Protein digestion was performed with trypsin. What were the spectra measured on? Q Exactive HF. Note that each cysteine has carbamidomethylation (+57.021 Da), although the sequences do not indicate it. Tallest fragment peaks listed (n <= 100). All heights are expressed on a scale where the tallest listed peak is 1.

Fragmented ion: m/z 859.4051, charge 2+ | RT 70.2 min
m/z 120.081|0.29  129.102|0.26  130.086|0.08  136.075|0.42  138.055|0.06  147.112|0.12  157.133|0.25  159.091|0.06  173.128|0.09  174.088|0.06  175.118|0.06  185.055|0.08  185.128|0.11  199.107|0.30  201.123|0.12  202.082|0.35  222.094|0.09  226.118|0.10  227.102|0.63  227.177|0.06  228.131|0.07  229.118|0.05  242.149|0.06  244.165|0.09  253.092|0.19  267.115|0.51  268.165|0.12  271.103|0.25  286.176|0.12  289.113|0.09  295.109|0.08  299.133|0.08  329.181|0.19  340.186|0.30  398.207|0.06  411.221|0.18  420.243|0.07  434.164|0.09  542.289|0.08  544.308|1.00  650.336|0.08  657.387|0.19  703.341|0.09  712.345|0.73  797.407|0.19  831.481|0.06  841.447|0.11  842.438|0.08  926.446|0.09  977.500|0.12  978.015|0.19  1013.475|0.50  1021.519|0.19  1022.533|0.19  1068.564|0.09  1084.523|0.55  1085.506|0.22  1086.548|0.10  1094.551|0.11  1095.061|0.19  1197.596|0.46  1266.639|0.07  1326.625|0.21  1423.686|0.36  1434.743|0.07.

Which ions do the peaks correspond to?
120.08 Imm-F, 129.10 y1-H2O, 130.09 y1-NH3, 136.08 Imm-Y, 147.11 y1, 267.12 a2, 295.11 b2, 340.19 internal-PEL, 411.22 internal-PELA, 420.24 y4, 650.34 y6, 703.34 y13-H2O++, 712.35 y13++, 797.41 y7, 926.45 y8, 1013.48 y9, 1084.52 y10, 1197.60 y11, 1326.63 y12, 1423.69 y13

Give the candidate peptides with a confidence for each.
MYPELASEFTESSVK [high]

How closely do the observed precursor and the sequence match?
Theoretical m/z 859.4031; mass error +2.3 ppm.